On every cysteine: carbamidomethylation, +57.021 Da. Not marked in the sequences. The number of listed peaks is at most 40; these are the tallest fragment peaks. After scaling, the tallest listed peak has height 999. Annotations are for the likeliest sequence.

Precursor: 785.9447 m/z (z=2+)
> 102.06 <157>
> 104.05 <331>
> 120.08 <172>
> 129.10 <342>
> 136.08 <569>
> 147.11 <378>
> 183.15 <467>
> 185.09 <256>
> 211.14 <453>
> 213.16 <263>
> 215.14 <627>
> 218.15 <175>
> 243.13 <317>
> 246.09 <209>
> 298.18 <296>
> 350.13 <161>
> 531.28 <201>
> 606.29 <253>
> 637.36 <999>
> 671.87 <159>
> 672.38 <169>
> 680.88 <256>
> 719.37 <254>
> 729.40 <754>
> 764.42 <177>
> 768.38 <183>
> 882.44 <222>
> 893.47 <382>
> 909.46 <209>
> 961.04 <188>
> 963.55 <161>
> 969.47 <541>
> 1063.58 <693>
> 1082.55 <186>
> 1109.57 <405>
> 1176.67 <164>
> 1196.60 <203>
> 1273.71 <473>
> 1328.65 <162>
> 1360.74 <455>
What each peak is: 147.11 is y1 +K; 218.15 is y2 +A; 893.47 is y8; 1063.58 is y10 +GI; 1176.67 is y11 +I; 1273.71 is y12 +P; 637.36 is y12 2+; 1360.74 is y13 +S; 680.88 is y13 2+; 729.40 is y14 2+ +P; 211.14 is b2 +IP; 298.18 is b3 +S; 963.55 is b10; 129.10 is y1-H2O; 671.87 is y13-H2O 2+; 183.15 is a2; 185.09 is PS internal; 213.16 is VL internal; 136.08 is immonium Y; 672.38 is y13-H2O 2+ isotope
Candidates, best first:
1. IPSPIGIDAVLNYAK	secure, 99%
Calculated mass: 1569.8766 Da | Bond coverage: 9 of 14 | Protein: Endolytic murein transglycosylase (mltG, A0A6N2RTV9) | Residues: 288-302 | Species: Bacteroides intestinalis

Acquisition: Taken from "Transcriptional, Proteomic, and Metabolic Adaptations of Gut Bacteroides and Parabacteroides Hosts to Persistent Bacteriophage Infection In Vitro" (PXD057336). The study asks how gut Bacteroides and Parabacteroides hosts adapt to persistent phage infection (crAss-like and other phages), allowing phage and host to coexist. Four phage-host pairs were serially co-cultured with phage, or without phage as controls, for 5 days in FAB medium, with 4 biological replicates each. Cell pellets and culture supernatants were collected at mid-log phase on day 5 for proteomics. The peptides come from proteins digested with trypsin. Instrument: Orbitrap Exploris 480 (fragmentation by HCD).